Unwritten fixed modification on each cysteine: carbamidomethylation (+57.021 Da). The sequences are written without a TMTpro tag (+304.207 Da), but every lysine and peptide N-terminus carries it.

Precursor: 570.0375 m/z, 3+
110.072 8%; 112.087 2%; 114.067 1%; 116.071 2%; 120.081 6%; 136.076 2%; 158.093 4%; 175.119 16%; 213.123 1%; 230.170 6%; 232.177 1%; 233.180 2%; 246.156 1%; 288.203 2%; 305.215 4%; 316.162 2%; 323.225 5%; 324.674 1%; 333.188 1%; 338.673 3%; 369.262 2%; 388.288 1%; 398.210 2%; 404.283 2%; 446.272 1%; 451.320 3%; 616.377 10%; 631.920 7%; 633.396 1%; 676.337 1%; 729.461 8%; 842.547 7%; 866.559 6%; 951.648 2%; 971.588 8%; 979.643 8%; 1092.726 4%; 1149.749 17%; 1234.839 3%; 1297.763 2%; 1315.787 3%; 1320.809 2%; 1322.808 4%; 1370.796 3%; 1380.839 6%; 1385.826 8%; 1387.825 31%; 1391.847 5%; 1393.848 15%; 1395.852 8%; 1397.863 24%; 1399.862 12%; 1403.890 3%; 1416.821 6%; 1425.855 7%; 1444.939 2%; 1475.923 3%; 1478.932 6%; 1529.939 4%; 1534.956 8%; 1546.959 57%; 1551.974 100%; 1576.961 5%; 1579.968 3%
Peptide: KELIGILSAR
Est. probability: 99%
Chemical formula: C65[13C]14H140N16[15N]4O20; Theoretical neutral mass: 1707.0904 Da; Share of listed intensity explained: 23%; Cleavages seen: 9 of 9; Observed mass: 1707.091 Da
Fragment matches:
110.072 8% "none"; 112.087 2% "imm R-NH3"; 114.067 1% "none"; 116.071 2% "none"; 120.081 6% "none"; 136.076 2% "none"; 158.093 4% "y1-NH3"; 175.119 16% "y1"; 213.123 1% "none"; 230.170 6% "none"; 232.177 1% "none"; 233.180 2% "none"; 246.156 1% "y2"; 288.203 2% "none"; 305.215 4% "whole tag"; 316.162 2% "y3-NH3"; 323.225 5% "none"; 324.674 1% "none"; 333.188 1% "y3"; 338.673 3% "none"; 369.262 2% "b1++"; 388.288 1% "none"; 398.210 2% "none"; 404.283 2% "none"; 446.272 1% "y4"; 451.320 3% "none"; 616.377 10% "y6"; 631.920 7% "b6++"; 633.396 1% "none"; 676.337 1% "none"; 729.461 8% "y7"; 842.547 7% "y8"; 866.559 6% "b2"; 951.648 2% "a3"; 971.588 8% "y9"; 979.643 8% "b3"; 1092.726 4% "b4"; 1149.749 17% "b5"; 1234.839 3% "none"; 1297.763 2% "none"; 1315.787 3% "none"; 1320.809 2% "none"; 1322.808 4% "none"; 1370.796 3% "none"; 1380.839 6% "none"; 1385.826 8% "none"; 1387.825 31% "none"; 1391.847 5% "none"; 1393.848 15% "none"; 1395.852 8% "none"; 1397.863 24% "none"; 1399.862 12% "none"; 1403.890 3% "none"; 1416.821 6% "none"; 1425.855 7% "none"; 1444.939 2% "b8-H2O"; 1475.923 3% "none"; 1478.932 6% "none"; 1529.939 4% "none"; 1534.956 8% "none"; 1546.959 57% "none"; 1551.974 100% "none"; 1576.961 5% "none"; 1579.968 3% "none"

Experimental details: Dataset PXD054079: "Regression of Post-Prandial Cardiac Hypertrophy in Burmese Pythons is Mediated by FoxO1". Sample organism: Python bivittatus. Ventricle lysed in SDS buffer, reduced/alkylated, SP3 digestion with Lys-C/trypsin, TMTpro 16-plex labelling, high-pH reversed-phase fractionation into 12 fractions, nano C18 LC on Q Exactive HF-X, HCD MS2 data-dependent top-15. Experimental condition: material: heart ventricle tissue; mixed: pooled feeding timepoints (TMT multiplex). Digestion was done with trypsin. The instrument used was Q Exactive HF-X. The peak lists were processed by MaxQuant, which moves fragments of known charge to their 1+ m/z.